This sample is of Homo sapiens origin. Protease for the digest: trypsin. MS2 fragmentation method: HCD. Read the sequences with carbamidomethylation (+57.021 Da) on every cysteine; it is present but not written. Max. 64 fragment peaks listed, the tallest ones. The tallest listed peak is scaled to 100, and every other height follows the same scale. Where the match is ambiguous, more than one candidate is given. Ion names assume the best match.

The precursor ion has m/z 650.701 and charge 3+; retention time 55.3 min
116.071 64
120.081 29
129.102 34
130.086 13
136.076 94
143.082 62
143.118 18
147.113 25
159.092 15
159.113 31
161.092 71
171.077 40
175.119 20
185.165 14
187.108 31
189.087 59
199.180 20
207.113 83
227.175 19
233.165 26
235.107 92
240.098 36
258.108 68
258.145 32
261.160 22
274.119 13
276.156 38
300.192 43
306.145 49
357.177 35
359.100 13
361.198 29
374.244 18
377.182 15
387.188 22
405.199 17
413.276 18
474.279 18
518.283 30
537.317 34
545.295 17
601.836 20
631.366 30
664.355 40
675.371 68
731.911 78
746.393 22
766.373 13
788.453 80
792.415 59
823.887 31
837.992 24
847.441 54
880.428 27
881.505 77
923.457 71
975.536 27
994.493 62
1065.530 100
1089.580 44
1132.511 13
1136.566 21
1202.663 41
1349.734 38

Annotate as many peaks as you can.
788.453 y13++
731.911 y12++
881.505 y15++
161.092 a2+
258.108 b3-H2O+
675.371 y11++
189.087 b2+
847.441 y7+
1089.580 y9+
300.192 internal SVI
1202.663 y10+
171.077 b2-H2O+
1349.734 y11+
276.156 y2+
357.177 b4-H2O+
129.102 y1-H2O+
258.145 y2-H2O+
187.108 internal SV
159.113 internal SV-CO
631.366 y5+
518.283 y4+
120.081 imm F
233.165 internal LF-CO
147.113 y1+
837.992 y14++
261.160 internal LF
387.188 y3-H2O+
746.393 y6+
601.836 y10++
199.180 internal IL-CO
227.175 internal IL
374.244 internal ILF
413.276 internal SVIL
405.199 y3+
545.295 y9++
130.086 y1-NH3+

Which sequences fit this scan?
* STSVILFLNKTDILEEK (0.99)

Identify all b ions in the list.
b2.

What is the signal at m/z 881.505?
At m/z 881.505 the ion is y15++, which denotes the last 15 residues (SVILFLNKTDILEEK), charge 2+.

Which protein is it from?
Guanine nucleotide-binding protein subunit alpha-15 (GNA15, P30679), residues 269 to 285.

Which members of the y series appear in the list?
y1, y2, y3, y4, y5, y6, y7, y9, y10, y11, y12, y13, y14 and y15.